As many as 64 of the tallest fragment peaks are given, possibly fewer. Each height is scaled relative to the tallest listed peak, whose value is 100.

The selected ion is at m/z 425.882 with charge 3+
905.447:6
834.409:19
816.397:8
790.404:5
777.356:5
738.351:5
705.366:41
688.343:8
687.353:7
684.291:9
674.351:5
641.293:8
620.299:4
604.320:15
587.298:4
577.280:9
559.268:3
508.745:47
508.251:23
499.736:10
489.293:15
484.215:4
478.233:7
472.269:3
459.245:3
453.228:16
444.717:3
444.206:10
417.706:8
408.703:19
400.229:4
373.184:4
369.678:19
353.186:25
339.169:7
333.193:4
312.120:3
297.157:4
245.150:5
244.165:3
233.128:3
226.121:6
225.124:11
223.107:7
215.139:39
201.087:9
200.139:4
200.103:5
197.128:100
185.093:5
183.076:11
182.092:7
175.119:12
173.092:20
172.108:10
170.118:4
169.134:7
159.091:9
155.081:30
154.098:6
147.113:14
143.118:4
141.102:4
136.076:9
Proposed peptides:
  EIQAETDRWK | 99%
Chemical formula: C55H86N16O19 | Calculated mass: 1274.6255 Da | Cleavages seen: 7 of 9 | Source protein: Extra-cytoplasmic solute receptor protein (bug, Q1LBK1) | Residues: 308-317 | Taxon: Cupriavidus metallidurans | Measured neutral mass: 1274.624 Da | Stretches of unproven order: E1-Q3
Marked peaks: y1 at 147.113, y2 at 333.193, y3 at 489.293, y3^2 at 245.150, y4 at 604.320, y5 at 705.366, y5^2 at 353.186, y6 at 834.409, y6^2 at 417.706, y7 at 905.447, y7^2 at 453.228, y3-17 at 472.269, y4-17 at 587.298, y5-18 at 687.353, y5-17 at 688.343, y6-18 at 816.397, y6-18^2 at 408.703, y7-17^2 at 444.717, y8-18^2 at 508.251, y8-17^2 at 508.745, b2-18 at 225.124, a2 at 215.139, int. QA-28 at 172.108, int. AE-28 at 173.092, int. AE-18 at 183.076, int. QA at 200.103, int. AE at 201.087, int. TDR at 373.184, imm(W) at 159.091

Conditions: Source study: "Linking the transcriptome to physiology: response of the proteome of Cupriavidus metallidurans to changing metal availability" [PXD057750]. The sample comes from Cupriavidus metallidurans CH34. Experimental condition: medium: Tris-buffered mineral salt medium with sodium gluconate. Proteolysis: trypsin. For these measurements the instrument was Orbitrap Exploris 480 and fragmentation was done by HCD.